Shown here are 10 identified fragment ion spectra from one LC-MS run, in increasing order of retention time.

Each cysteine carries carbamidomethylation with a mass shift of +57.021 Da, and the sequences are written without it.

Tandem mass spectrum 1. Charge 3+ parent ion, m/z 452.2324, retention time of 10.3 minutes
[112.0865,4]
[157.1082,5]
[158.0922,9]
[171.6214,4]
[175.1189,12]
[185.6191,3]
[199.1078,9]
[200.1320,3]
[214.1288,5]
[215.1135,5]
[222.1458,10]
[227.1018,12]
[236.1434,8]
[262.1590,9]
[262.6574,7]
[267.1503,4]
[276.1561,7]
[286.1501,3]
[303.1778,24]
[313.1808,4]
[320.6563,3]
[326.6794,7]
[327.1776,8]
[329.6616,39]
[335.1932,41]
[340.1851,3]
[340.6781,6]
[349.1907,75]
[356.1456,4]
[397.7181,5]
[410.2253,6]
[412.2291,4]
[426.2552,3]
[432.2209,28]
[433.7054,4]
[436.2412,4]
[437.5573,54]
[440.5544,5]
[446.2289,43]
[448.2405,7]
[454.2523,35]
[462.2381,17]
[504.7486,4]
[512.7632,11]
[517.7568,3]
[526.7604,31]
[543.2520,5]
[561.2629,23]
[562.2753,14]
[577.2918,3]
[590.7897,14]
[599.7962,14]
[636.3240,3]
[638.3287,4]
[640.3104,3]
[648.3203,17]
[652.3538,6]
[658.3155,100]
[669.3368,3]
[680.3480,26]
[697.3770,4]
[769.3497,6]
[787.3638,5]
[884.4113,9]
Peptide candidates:
* RRGTPEPEEAGR | 0.99
Formula: C54H91N21O20; Calculated mass: 1353.6749 Da; Precursor error: +0.3 ppm; Observed mass: 1353.675 Da; Stretches of unproven order: none
Fragment assignments: immonium R-NH3 112.0865, b2²⁺ 157.1082, y1-NH3 158.0922, y1 175.1189, b3²⁺ 185.6191, internal-TP 199.1078, y2-H2O 214.1288, y2-NH3 215.1135, internal-PE 227.1018, b4²⁺ 236.1434, b5-NH3²⁺ 276.1561, y3-NH3 286.1501, y3 303.1778, y6-H2O²⁺ 320.6563, y6²⁺ 329.6616, b6-H2O²⁺ 340.1851, b6-NH3²⁺ 340.6781, b6²⁺ 349.1907, internal-EPE 356.1456, b7²⁺ 397.7181, internal-RGTP 412.2291, y4 432.2209, y8-H2O²⁺ 433.7054, parent-H2O³⁺ 446.2289, b4-NH3 454.2523, b8²⁺ 462.2381, b9-H2O²⁺ 517.7568, b9²⁺ 526.7604, y5-H2O 543.2520, y5 561.2629, b10²⁺ 562.2753, b11²⁺ 590.7897, y11²⁺ 599.7962, y6-H2O 640.3104, y6 658.3155, b6-NH3 680.3480, b6 697.3770, y7-H2O 769.3497, y7 787.3638, y8 884.4113

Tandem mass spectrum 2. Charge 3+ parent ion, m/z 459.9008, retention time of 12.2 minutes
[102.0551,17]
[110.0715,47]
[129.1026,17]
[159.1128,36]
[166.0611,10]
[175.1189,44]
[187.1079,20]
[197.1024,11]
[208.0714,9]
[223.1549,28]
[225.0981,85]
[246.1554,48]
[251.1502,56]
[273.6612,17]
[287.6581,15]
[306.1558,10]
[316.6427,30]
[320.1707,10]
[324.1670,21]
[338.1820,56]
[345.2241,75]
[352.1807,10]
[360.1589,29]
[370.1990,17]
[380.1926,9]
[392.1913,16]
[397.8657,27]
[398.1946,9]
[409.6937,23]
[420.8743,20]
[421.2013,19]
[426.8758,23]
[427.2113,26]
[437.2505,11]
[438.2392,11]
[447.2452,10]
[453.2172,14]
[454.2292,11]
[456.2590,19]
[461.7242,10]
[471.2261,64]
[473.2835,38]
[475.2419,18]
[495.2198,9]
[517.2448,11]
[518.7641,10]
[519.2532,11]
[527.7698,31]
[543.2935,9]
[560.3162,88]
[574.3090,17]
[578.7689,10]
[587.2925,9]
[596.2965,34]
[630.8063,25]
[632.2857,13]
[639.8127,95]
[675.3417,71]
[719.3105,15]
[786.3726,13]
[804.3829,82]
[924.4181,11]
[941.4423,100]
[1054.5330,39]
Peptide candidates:
* VSHLHEDSQVAR | 0.99
Formula: C57H92N20O20; Calculated mass: 1376.6797 Da; Precursor error: +0.6 ppm; Observed mass: 1376.681 Da; Stretches of unproven order: none
Fragment assignments: immonium E 102.0551, immonium H 110.0715, a2 159.1128, y1 175.1189, b2 187.1079, internal-SH-CO 197.1024, internal-HL-CO 223.1549, internal-SH 225.0981, y2 246.1554, internal-HL 251.1502, b5²⁺ 287.6581, b3-H2O 306.1558, internal-SHL-H2O 320.1707, b3 324.1670, internal-SHL 338.1820, y3 345.2241, b6²⁺ 352.1807, internal-LHE 380.1926, y10³⁺ 397.8657, b7²⁺ 409.6937, y11³⁺ 426.8758, y11³⁺ iso1 427.2113, b4 437.2505, parent-NH3³⁺ 454.2292, y4-NH3 456.2590, y8²⁺ 471.2261, y4 473.2835, internal-SHLH 475.2419, internal-LHED 495.2198, y9-H2O²⁺ 518.7641, y9-NH3²⁺ 519.2532, y9²⁺ 527.7698, y5-NH3 543.2935, y5 560.3162, b5 574.3090, y10-H2O²⁺ 587.2925, y10²⁺ 596.2965, y11-H2O²⁺ 630.8063, y11²⁺ 639.8127, y6 675.3417, y7-H2O 786.3726, y7 804.3829, y8-NH3 924.4181, y8 941.4423, y9 1054.5330

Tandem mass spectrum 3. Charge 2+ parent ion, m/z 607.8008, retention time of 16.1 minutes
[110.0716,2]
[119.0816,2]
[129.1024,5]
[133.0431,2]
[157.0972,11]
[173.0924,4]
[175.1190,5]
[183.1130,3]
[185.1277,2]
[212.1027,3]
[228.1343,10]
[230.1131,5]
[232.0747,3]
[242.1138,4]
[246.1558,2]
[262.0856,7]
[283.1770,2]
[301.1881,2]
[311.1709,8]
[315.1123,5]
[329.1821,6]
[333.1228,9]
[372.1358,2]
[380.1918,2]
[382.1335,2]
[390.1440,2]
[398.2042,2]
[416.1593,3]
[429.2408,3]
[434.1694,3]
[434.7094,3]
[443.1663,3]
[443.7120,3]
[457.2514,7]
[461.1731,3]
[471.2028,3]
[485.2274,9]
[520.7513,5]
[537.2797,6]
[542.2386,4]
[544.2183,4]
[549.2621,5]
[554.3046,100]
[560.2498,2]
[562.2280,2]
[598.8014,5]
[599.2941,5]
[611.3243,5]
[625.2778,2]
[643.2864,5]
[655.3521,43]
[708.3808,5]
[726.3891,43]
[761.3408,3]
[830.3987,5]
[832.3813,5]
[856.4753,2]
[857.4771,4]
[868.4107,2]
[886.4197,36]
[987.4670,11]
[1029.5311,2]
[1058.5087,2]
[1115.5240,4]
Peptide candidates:
* VGATCATPPNAR | 0.99
Formula: C49H83N17O17S; Calculated mass: 1213.5874 Da; Precursor error: -0.3 ppm; Observed mass: 1213.587 Da; Stretches of unproven order: P9-N10
Fragment assignments: a2 129.1024, immonium C(cam) 133.0431, b2 157.0972, internal-AT 173.0924, y1 175.1190, internal-PN 212.1027, b3 228.1343, internal-GAT 230.1131, internal-CA 232.0747, y2 246.1558, internal-TC 262.0856, a4 301.1881, b4-H2O 311.1709, internal-ATC-H2O 315.1123, b4 329.1821, internal-ATC 333.1228, internal-PPNA 380.1918, internal-GATC 390.1440, internal-TCAT 434.1694, y8-H2O²⁺ 434.7094, y8²⁺ 443.7120, y4 457.2514, b5-H2O 471.2028, y9-H2O²⁺ 485.2274, y10-H2O²⁺ 520.7513, y5-NH3 537.2797, b6-H2O 542.2386, y11-H2O²⁺ 549.2621, y5 554.3046, b6 560.2498, parent-H2O²⁺ 598.8014, b7-H2O 643.2864, y6 655.3521, y7-H2O 708.3808, y7 726.3891, y8-H2O 868.4107, y8 886.4197, y9 987.4670, y10 1058.5087, y11 1115.5240

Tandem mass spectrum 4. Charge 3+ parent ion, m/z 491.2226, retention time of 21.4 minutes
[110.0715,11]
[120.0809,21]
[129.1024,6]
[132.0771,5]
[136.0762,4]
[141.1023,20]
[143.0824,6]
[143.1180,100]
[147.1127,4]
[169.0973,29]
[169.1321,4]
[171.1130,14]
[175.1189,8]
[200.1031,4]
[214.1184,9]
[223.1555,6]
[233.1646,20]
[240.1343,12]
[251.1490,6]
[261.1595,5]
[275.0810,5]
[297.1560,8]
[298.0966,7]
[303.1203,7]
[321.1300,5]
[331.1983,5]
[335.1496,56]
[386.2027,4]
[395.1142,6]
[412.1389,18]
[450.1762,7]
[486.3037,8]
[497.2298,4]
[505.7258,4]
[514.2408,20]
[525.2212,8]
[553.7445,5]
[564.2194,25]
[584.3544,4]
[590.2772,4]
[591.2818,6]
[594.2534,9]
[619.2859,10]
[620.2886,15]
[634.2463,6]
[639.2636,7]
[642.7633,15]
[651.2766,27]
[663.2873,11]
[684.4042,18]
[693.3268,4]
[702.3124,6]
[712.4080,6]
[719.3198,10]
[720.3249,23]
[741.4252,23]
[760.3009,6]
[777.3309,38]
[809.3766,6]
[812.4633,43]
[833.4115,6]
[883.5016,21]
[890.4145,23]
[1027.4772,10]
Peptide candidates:
* GINCHINVNDCR | 0.99
Formula: C57H94N22O20S2; Calculated mass: 1470.6456 Da; Precursor error: +0.2 ppm; Observed mass: 1470.646 Da; Stretches of unproven order: G1-I2
Fragment assignments: immonium H 110.0715, a2 143.1180, b2 171.1130, y1 175.1189, internal-NV 214.1184, internal-HI-CO 223.1555, internal-HI 251.1490, internal-NC 275.0810, internal-CH 298.0966, y2 335.1496, internal-NCH 412.1389, y3 450.1762, y8-NH3²⁺ 505.7258, y8²⁺ 514.2408, internal-INCH 525.2212, y4 564.2194, y9²⁺ 594.2534, y10-NH3²⁺ 642.7633, y10²⁺ 651.2766, y5 663.2873, y6-NH3 760.3009, y6 777.3309, b7 809.3766, y7 890.4145, y8 1027.4772

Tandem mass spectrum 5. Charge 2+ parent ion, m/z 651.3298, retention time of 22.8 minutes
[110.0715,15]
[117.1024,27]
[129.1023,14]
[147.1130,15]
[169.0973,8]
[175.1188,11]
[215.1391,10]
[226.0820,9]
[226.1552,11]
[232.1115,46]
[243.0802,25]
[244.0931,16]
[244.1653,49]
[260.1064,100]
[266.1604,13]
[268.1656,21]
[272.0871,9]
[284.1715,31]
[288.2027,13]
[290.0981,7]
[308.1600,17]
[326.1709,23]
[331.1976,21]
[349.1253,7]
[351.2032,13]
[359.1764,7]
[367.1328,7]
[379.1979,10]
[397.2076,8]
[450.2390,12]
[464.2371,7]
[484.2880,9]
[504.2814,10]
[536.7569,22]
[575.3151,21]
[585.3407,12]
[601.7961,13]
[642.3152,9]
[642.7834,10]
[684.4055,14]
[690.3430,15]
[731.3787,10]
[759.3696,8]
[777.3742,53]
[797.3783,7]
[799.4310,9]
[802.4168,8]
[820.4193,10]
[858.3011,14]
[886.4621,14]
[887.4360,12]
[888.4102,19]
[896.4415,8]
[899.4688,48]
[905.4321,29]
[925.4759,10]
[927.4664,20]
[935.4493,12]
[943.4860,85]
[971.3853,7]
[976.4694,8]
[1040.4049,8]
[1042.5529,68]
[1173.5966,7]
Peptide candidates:
* VCVGSDVTSIHK | 0.99
Formula: C54H92N16O19S; Calculated mass: 1300.6445 Da; Precursor error: +0.4 ppm; Observed mass: 1300.645 Da; Stretches of unproven order: S9-I10
Fragment assignments: immonium H 110.0715, y1-H2O 129.1023, y1 147.1130, a2 232.1115, b2 260.1064, y2-H2O 266.1604, y2 284.1715, b3 359.1764, y4 484.2880, y5 585.3407, y11²⁺ 601.7961, y6 684.4055, y7 799.4310, y8 886.4621, y9-H2O 925.4759, y9 943.4860, y10 1042.5529

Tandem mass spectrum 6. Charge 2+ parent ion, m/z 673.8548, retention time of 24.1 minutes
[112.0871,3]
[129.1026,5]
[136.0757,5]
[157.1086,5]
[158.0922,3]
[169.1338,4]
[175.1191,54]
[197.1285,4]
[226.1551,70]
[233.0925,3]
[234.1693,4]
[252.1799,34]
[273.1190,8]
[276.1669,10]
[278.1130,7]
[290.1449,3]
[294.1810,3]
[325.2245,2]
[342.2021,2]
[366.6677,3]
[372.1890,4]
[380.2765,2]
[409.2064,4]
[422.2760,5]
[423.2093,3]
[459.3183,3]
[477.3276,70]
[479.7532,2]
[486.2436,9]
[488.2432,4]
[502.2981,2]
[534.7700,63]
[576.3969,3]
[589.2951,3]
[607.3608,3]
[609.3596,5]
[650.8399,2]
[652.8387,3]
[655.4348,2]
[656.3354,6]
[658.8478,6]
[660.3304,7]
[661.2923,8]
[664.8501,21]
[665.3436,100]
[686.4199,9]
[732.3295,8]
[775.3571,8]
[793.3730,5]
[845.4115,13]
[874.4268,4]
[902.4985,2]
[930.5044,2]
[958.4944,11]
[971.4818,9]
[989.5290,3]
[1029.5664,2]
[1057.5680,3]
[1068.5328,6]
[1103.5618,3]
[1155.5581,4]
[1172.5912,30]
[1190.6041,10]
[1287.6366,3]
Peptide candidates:
* RSNSSEALLVDR | 0.99
Formula: C54H95N19O21; Calculated mass: 1345.6950 Da; Precursor error: +0.0 ppm; Observed mass: 1345.695 Da; Stretches of unproven order: S5-E6
Fragment assignments: immonium R-NH3 112.0871, y1-H2O 157.1086, y1-NH3 158.0922, y1 175.1191, y2-NH3 273.1190, y2 290.1449, b7²⁺ 366.6677, y3-NH3 372.1890, b8²⁺ 423.2093, b9²⁺ 479.7532, y4 502.2981, b6 661.2923, parent-H2O²⁺ 664.8501, parent-NH3²⁺ 665.3436, y6 686.4199, b7 732.3295, b8 845.4115, y8 902.4985, a9 930.5044, b9 958.4944, y9 989.5290, a10 1029.5664, b10 1057.5680, y10 1103.5618, b11-NH3 1155.5581, b11 1172.5912, y11 1190.6041
Further peaks fit a co-eluting peptide: YNPPVDATPDTR/2 at m/z 673.32, with y2 276.1669, b2 278.1130, y4 488.2432, y5 589.2951, y6 660.3304, y7 775.3571, y8 874.4268, y9 971.4818, y10 1068.5328

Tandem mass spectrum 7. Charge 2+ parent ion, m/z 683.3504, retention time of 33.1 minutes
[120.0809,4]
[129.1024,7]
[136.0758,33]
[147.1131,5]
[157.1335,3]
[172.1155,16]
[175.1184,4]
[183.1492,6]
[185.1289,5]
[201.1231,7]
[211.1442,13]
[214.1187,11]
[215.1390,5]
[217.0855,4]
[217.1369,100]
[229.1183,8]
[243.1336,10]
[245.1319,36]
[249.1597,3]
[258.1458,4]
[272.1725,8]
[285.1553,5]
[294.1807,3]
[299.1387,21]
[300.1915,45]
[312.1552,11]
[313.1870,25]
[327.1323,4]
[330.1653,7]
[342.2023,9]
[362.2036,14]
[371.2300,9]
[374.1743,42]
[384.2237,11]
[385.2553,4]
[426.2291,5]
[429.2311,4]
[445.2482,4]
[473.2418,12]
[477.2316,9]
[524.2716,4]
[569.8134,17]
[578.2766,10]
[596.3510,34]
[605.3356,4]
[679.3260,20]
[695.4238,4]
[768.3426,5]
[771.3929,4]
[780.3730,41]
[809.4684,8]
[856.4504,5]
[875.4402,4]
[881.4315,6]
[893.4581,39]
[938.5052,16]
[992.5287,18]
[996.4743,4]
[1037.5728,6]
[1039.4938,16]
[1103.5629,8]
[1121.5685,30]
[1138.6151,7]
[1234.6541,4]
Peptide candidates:
* MIEVLTTTDSQK | 0.99
Formula: C57H100N14O22S; Calculated mass: 1364.6857 Da; Precursor error: +0.4 ppm; Observed mass: 1364.686 Da; Stretches of unproven order: S10-Q11
Fragment assignments: y1-H2O 129.1024, y1 147.1131, internal-EV-CO 201.1231, internal-LT 215.1390, a2 217.1369, internal-EV 229.1183, internal-IE 243.1336, b2 245.1319, y2-NH3 258.1458, internal-IEV 342.2023, y3 362.2036, b3 374.1743, a4 445.2482, b4 473.2418, y4 477.2316, y5 578.2766, y6 679.3260, y7 780.3730, y8-H2O 875.4402, y8 893.4581, y9 992.5287, y10-H2O 1103.5629, y10 1121.5685, y11 1234.6541
Further peaks fit a co-eluting peptide: DTLVENVPPQVR/2 at m/z 683.87, with y1 175.1184, b3 330.1653, b4 429.2311, y5 596.3510, y6 695.4238, b7 771.3929, y7 809.4684, y8 938.5052, y9 1037.5728

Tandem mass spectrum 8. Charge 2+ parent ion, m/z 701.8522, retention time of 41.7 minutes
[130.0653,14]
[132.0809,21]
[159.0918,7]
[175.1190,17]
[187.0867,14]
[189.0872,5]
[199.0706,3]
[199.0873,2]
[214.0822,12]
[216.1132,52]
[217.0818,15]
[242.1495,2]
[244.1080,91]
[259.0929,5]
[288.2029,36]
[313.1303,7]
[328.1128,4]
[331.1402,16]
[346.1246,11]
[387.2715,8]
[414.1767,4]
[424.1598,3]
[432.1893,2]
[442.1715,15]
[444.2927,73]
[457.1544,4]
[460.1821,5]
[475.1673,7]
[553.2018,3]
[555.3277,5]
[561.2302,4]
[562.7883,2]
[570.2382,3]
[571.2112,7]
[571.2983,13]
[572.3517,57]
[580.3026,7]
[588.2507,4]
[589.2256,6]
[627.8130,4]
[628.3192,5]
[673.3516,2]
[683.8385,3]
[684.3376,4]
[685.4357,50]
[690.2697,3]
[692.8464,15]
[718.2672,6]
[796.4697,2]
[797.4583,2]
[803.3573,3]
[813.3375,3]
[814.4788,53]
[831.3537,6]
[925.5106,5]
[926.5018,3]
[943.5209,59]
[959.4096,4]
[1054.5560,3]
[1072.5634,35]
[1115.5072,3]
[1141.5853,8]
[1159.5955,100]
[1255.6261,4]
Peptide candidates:
* GWSEEELQGVLR | 0.99
Formula: C61H95N17O21; Calculated mass: 1401.6888 Da; Precursor error: +0.7 ppm; Observed mass: 1401.690 Da; Stretches of unproven order: G1-W2
Fragment assignments: immonium W 159.0918, y1 175.1190, internal-SE-CO 189.0872, internal-SE-H2O 199.0706, a2 216.1132, internal-SE 217.0818, internal-LQ 242.1495, b2 244.1080, internal-EE 259.0929, y2 288.2029, b3-H2O 313.1303, internal-SEE-H2O 328.1128, b3 331.1402, internal-SEE 346.1246, y3 387.2715, a4 432.1893, b4-H2O 442.1715, y4 444.2927, b4 460.1821, internal-SEEE 475.1673, y5-NH3 555.3277, a5 561.2302, b5-H2O 571.2112, y10-H2O²⁺ 571.2983, y5 572.3517, y10²⁺ 580.3026, b5 589.2256, y6 685.4357, a6 690.2697, parent-H2O²⁺ 692.8464, b6 718.2672, y7-H2O 796.4697, y7-NH3 797.4583, a7 803.3573, b7-H2O 813.3375, y7 814.4788, b7 831.3537, y8-H2O 925.5106, y8-NH3 926.5018, y8 943.5209, b8 959.4096, y9-H2O 1054.5560, y9 1072.5634, b10 1115.5072, y10-H2O 1141.5853, y10 1159.5955

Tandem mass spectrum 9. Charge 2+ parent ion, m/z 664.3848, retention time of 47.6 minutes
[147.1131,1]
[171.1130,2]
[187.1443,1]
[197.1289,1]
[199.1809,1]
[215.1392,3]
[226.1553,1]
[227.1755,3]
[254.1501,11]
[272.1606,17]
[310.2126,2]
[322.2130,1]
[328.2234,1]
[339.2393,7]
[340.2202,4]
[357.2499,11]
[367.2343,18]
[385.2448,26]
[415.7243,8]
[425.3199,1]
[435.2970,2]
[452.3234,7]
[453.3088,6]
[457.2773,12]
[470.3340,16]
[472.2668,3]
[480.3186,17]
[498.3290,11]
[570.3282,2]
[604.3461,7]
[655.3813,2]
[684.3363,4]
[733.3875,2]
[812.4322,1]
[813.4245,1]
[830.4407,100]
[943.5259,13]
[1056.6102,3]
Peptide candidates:
* LGTLLPEFPNVK | 0.99
Formula: C63H102N14O17; Calculated mass: 1326.7547 Da; Precursor error: +0.2 ppm; Observed mass: 1326.755 Da; Stretches of unproven order: L1-G2, P9-V11
Fragment assignments: y1 147.1131, b2 171.1130, internal-TL-CO 187.1443, internal-TL-H2O 197.1289, internal-LL-CO 199.1809, internal-TL 215.1392, internal-LL 227.1755, b3-H2O 254.1501, b3 272.1606, internal-TLL-H2O 310.2126, internal-TLL 328.2234, a4 357.2499, b4-H2O 367.2343, b4 385.2448, y7²⁺ 415.7243, y4 457.2773, a5 470.3340, y8²⁺ 472.2668, b5-H2O 480.3186, b5 498.3290, y10-H2O²⁺ 570.3282, y5 604.3461, parent-H2O²⁺ 655.3813, internal-PEFPNV 684.3363, y6 733.3875, y7-H2O 812.4322, y7 830.4407, y8 943.5259, y9 1056.6102

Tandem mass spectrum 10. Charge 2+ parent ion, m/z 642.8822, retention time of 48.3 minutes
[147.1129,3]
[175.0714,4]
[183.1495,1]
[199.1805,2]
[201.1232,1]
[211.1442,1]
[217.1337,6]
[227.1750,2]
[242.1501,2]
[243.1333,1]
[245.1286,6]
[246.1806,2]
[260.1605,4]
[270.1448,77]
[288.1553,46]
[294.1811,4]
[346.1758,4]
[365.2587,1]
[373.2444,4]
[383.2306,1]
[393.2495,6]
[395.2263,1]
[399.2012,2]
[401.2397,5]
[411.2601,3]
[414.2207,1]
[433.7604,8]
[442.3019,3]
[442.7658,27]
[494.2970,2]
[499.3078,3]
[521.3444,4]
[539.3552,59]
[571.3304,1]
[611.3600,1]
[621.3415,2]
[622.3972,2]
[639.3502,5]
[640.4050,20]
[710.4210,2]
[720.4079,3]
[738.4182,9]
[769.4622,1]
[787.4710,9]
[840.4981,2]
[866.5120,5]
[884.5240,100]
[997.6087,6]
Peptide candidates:
* SSILPFTPPVVK | 0.99
Formula: C62H101N13O16; Calculated mass: 1283.7489 Da; Precursor error: +0.7 ppm; Observed mass: 1283.750 Da; Stretches of unproven order: P9-V10
Fragment assignments: y1 147.1129, b2 175.0714, internal-LP-CO 183.1495, internal-IL-CO 199.1805, internal-SI 201.1232, internal-LP 211.1442, internal-PF-CO 217.1337, internal-IL 227.1750, internal-PF 245.1286, y2 246.1806, a3 260.1605, b3-H2O 270.1448, b3 288.1553, internal-PPV 294.1811, internal-PFT 346.1758, a4 373.2444, b4-H2O 383.2306, internal-PPVV 393.2495, internal-TPPV 395.2263, b4 401.2397, internal-SILP 411.2601, y8-H2O²⁺ 433.7604, y4 442.3019, y8²⁺ 442.7658, y9²⁺ 499.3078, y5 539.3552, y6-H2O 622.3972, internal-PFTPPV 639.3502, y6 640.4050, y7-H2O 769.4622, y7 787.4710, y8-H2O 866.5120, y8 884.5240, y9 997.6087

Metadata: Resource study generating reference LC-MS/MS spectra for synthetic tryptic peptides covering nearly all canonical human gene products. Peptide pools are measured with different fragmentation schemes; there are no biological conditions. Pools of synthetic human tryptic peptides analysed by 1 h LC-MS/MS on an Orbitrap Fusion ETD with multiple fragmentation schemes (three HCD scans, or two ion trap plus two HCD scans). The sample: run type: standard. Peptide fragmentation: HCD. Sample: chemically synthesised peptides.